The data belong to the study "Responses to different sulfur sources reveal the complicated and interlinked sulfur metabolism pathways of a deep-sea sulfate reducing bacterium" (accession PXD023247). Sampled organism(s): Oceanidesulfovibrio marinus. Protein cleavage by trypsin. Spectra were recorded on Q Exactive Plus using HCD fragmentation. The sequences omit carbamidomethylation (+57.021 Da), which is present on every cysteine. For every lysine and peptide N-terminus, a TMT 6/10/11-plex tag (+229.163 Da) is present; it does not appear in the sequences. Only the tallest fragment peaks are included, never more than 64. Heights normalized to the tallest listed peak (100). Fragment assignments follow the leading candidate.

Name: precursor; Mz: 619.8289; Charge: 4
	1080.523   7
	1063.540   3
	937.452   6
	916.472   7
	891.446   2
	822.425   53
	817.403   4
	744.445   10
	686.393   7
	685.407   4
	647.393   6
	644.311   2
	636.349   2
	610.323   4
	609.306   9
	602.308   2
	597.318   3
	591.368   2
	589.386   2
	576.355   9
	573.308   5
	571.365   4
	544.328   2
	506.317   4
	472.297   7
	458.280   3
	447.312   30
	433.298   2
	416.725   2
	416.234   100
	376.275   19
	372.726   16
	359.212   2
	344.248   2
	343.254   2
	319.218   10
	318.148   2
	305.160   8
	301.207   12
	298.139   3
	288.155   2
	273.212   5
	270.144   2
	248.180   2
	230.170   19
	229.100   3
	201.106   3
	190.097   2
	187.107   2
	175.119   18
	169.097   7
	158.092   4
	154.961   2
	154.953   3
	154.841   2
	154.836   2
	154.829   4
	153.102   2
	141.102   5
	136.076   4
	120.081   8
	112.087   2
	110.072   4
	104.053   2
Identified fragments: y(1) +K 376.275 | y(2) +A 447.312 | y(3) +E 576.355 | y(4) +A 647.393 | y(5) +P 744.445 | y(5)^2+ 372.726 | b(1) +E 359.212 | b(2) +V 458.280 | b(3) +L 571.365 | b(4) +N 685.407 | int. SVT-H2O 270.144 | int. SVT 288.155 | int. PAE 298.139 | imm(M) 104.053 | whole tag 230.170
Candidate: EVLNM[Oxidation]GDNVSVTPMPAEAK
ID confidence: fairly high
Other contenders: nothing close
Mods: oxidation on M5; Elemental formula: C100[13C]8H180N24[15N]2O35S2; Monoisotopic mass: 2475.2755 Da; Error: +4.4 ppm; Matched intensity: 27%; Backbone bonds with an ion: 9 of 18; Organism: Oceanidesulfovibrio marinus; Observed mass: 2475.286 Da; Order not shown by the fragments: M5-M14